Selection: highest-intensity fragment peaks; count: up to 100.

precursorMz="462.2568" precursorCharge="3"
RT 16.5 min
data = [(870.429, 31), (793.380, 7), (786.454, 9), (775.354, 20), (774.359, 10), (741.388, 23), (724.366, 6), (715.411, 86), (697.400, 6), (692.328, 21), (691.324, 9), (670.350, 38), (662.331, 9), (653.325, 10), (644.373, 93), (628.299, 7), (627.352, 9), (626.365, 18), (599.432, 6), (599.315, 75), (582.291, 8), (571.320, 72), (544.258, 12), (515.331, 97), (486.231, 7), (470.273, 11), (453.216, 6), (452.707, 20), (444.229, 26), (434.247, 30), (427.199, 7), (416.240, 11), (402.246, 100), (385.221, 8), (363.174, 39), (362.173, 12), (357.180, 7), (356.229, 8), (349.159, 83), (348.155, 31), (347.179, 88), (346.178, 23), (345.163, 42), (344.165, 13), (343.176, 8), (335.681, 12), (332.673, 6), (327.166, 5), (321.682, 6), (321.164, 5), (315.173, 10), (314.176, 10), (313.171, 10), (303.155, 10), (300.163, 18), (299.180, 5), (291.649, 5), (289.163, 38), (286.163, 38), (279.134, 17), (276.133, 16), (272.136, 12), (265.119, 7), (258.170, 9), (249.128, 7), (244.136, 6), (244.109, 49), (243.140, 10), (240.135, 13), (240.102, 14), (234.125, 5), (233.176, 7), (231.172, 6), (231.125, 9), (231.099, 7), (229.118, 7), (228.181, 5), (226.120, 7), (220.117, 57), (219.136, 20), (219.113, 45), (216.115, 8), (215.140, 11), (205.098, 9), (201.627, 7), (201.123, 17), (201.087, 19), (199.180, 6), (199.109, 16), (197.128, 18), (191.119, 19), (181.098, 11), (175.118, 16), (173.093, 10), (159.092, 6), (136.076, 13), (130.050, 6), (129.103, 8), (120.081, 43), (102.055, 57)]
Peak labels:
175.118  y1 +R
289.163  y2 +N
402.246  y3 +I
201.627  y3²⁺
515.331  y4 +L
258.170  y4²⁺
644.373  y5 +E
715.411  y6 +A
786.454  y7 +A
356.229  b3 +NKI
470.273  b4 +N
599.315  b5 +E
300.163  b5²⁺
670.350  b6 +A
335.681  b6²⁺
741.388  b7 +A
870.429  b8 +E
272.136  y2-NH3
385.221  y3-NH3
626.365  y5-H2O
627.352  y5-NH3
314.176  y5-NH3²⁺
697.400  y6-H2O
226.120  b2-NH3
582.291  b5-NH3
291.649  b5-NH3²⁺
653.325  b6-NH3
327.166  b6-NH3²⁺
724.366  b7-NH3
571.320  a5
357.180  internal INE
102.055  imm. E
Sequence: NKINEAAELINR
Certainty: 99%
Modifications: none
Intensity explained: 44%
Bonds covered: 9 of 11
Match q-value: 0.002
Protein match: Acetolactate synthase (SAMN02745219_01101, A0A1M6E5D1)
Residues: 190-201
Order not shown by the fragments: N1-I3

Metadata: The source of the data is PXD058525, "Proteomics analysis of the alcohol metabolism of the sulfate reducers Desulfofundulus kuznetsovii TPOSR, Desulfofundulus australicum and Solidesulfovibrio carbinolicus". Sample conditions: organism: Desulfofundulus kuznetsovii; strain: TPOSR; material: cells; genotype: wild type; treatment: electron donor: lactate (control); dose: 20 mM; time: mid-exponential phase; setting: 55 °C. The protein sample was treated with trypsin for digestion. Acquired on Orbitrap Exploris 480 with HCD.